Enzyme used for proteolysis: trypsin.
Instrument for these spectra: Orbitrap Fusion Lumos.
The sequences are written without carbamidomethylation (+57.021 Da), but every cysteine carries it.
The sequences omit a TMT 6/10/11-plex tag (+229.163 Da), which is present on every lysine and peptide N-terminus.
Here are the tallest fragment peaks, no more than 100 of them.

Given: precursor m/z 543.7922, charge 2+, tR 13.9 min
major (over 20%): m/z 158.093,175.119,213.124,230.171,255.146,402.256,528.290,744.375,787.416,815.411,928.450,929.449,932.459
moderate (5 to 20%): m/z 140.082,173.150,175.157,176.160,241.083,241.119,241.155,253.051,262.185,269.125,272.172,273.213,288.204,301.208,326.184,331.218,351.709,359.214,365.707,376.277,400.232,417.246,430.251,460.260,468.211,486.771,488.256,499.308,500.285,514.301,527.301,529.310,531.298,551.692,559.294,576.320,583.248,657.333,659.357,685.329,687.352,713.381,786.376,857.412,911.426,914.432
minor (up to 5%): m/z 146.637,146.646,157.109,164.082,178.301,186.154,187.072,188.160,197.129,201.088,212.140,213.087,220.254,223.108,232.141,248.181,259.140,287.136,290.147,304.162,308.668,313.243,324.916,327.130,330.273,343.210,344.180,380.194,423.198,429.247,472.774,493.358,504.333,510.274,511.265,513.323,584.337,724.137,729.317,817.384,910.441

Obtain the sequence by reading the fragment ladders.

Since the precursor at m/z 543.7922 has charge 2+, its neutral mass is 1085.570 Da.

We read the y series from the C-terminus, starting from water plus a proton (19.018):
y1 175.119: +156.101 = R
y2 272.172: +97.053 = P
y3 343.210: +71.038 = A
y4 400.232: +57.022 = G
y5 528.290: +128.058 = Q
y6 657.333: +129.043 = E
y7 786.376: +129.043 = E
Going from the last y ion to the whole peptide (MH+): 300.20 = A with the terminal +229.16

Start at 1.007 (a proton) and follow the b series from the N-terminus:
b1 301.208: +300.201 = A with the terminal +229.16
b2 430.251: +129.043 = E
b3 559.294: +129.043 = E
b4 687.352: +128.058 = Q
b5 744.375: +57.023 = G
b6 815.411: +71.036 = A
Spacing between the final b ion and MH+ minus water: 253.16 = maybe P + R; order not shown

The matched sequence, AEEQGAPR, has a theoretical mass of 1085.567 Da.

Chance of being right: 99%
Labelled peaks: 175.119 [y1]; 230.171 [whole tag]; 255.146 [y2-NH3]; 744.375 [b5]; 402.256 [a2]; 787.416 [a6]; 528.290 [y5]; 158.093 [y1-NH3]; 815.411 [b6]; 559.294 [b3]; 430.251 [b2]; 272.172 [y2]; 301.208 [b1]; 786.376 [y7]; 657.333 [y6]; 273.213 [a1]; 400.232 [y4]; 687.352 [b4]; 531.298 [a3]; 659.357 [a4]; 326.184 [y3-NH3]; 343.210 [y3]; 157.109 [y1-H2O]; 511.265 [y5-NH3]